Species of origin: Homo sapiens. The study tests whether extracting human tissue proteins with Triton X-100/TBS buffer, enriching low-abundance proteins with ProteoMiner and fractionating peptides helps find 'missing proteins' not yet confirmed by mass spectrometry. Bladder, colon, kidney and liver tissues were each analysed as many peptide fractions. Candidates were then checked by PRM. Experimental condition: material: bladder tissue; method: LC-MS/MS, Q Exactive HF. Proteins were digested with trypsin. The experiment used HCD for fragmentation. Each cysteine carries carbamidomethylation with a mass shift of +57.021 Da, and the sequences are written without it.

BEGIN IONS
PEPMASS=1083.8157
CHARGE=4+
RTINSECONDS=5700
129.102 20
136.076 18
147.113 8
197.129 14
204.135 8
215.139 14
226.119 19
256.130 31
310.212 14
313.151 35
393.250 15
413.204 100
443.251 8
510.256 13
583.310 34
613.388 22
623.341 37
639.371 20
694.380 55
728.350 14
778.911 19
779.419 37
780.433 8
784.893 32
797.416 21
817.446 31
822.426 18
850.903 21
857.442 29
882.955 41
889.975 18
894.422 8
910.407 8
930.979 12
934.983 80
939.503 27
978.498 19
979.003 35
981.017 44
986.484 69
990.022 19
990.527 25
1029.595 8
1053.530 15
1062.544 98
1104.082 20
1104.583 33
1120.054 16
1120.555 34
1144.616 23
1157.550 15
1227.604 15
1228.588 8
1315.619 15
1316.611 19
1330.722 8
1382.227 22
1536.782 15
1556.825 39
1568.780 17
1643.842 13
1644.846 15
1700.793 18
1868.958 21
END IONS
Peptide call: (+42.01)-IGSDPLAYEPKEDLPVITIDPASPQSPESVDLVNEELKGK
Reliability: 0.90
Theoretical neutral mass: 4331.1948 Da; Explained intensity: 49%; Protein match: Sodium/hydrogen exchanger 1 (SLC9A1, P19634); Stretches of unproven order: I1-I19, P21-A22, P24-Q25, P27-E28, S29-V30, L32-V33, N34-K38
Identified fragments: 129.102 y1-H2O, 136.076 imm Y, 147.113 y1, 204.135 y2, 256.130 internal PAS, 310.212 internal LPV, 313.151 internal SPQ, 413.204 internal SDPL, 443.251 internal ITID, 583.310 internal PKEDL, 639.371 internal PVITID, 778.911 y14++, 817.446 y7, 822.426 y15++, 934.983 y17++, 978.498 y18++, 979.003 y18++ isotope, 1029.595 y9, 1053.530 y20-H2O++, 1062.544 y20++, 1120.054 y21++, 1120.555 y21++ isotope, 1144.616 y10, 1330.722 y12, 1556.825 y14, 1643.842 y15, 1644.846 y15 isotope, 1868.958 y17